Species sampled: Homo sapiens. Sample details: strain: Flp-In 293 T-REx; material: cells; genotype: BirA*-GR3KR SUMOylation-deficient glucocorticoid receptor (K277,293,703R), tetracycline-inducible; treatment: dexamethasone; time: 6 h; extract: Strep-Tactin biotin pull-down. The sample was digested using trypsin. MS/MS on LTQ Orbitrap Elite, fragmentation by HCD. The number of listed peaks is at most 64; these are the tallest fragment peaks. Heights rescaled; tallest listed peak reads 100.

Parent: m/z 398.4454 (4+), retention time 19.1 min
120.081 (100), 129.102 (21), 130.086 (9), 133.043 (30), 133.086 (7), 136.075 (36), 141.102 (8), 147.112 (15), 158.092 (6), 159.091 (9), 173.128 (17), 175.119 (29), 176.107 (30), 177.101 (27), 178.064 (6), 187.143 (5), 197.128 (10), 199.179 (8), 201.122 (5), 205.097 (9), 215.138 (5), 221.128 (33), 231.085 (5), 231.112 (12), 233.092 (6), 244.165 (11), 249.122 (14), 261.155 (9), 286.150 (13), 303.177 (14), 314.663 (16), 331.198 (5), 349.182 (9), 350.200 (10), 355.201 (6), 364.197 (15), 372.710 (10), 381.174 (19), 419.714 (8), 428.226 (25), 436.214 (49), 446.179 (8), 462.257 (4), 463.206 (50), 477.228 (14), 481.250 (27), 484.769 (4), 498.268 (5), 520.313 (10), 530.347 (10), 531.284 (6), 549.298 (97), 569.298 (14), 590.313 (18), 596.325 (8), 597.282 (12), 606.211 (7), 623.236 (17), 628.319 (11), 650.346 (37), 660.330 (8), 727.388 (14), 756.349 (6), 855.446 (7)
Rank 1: KGTH[+57.0215]FVQLC[+57.0215]C[+57.0215]QR
Conf.: possible, 60%
Close rivals: [+57.0215]-KGTHFVQLC[+57.0215]C[+57.0215]QR (unlikely, 10%)
Too few site-determining ions to place the modification firmly.
Fragment annotation for the first candidate: 120.081 imm. F; 463.206 y3; 133.043 imm. C(cam); 175.119 y1; 481.250 b4; 428.226 b7^2; 623.236 y4; 314.663 b5^2; 364.197 b6^2; 727.388 b6; 303.177 y2; 286.150 y2-NH3; 628.319 b5; 419.714 b7-NH3^2; 446.179 y3-NH3; 855.446 b7; 606.211 y4-NH3; 158.092 y1-NH3; 484.769 b8^2